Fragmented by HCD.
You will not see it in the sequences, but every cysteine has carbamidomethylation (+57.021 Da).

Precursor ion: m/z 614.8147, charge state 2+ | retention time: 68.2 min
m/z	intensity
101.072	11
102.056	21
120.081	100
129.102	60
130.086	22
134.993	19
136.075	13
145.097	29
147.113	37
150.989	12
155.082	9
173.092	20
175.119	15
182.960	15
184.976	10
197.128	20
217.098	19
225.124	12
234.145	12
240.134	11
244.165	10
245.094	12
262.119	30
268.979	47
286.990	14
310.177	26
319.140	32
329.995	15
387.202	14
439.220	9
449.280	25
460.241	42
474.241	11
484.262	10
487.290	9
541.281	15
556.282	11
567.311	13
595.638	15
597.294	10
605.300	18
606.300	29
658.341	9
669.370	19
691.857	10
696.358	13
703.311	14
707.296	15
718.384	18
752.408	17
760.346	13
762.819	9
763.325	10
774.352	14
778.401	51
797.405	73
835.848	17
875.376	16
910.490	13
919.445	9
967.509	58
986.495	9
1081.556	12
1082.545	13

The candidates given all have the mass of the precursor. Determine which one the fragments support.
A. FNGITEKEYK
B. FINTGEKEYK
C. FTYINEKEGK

Best fit: A

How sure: very high, 99%
Fragment annotation: 147.11 = y(1), 310.18 = y(2), 439.22 = y(3), 567.31 = y(4), 696.36 = y(5), 797.41 = y(6), 910.49 = y(7), 967.51 = y(8), 484.26 = y(8) 2+, 1081.56 = y(9), 541.28 = y(9) 2+, 262.12 = b(2), 319.14 = b(3), 919.45 = b(8), 129.10 = y(1)-H2O, 130.09 = y(1)-NH3, 245.09 = b(2)-NH3, 606.30 = parent-NH3 2+, 102.06 = imm E, 120.08 = imm F, 136.08 = imm Y